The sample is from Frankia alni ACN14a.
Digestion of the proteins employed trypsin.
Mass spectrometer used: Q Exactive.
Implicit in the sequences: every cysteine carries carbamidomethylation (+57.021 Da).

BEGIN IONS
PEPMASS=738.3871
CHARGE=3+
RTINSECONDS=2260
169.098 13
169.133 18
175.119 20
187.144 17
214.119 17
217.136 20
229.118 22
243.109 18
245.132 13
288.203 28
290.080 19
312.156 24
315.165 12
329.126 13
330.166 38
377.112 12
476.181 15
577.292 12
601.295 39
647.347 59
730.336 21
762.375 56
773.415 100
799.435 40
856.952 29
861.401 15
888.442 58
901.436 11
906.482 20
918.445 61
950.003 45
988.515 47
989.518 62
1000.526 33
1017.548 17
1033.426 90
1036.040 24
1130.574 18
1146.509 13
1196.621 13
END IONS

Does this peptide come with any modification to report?
No modification to report.

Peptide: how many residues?
The peptide is 23 residues long.

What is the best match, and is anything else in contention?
{"AAATSVDERPVVVGVDGSAGSLR": "99%"}

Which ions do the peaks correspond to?
  175.119 y1
  288.203 y2
  647.347 y7
  762.375 y8
  799.435 y16²⁺
  856.952 y17²⁺
  906.482 y18²⁺
  950.003 y19²⁺
  1000.526 y20²⁺
  1036.040 y21²⁺
  214.119 b3
  315.165 b4
  901.436 b9
  1196.621 b12

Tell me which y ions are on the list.
y1, y2, y7, y8, y16, y17, y18, y19, y20 and y21.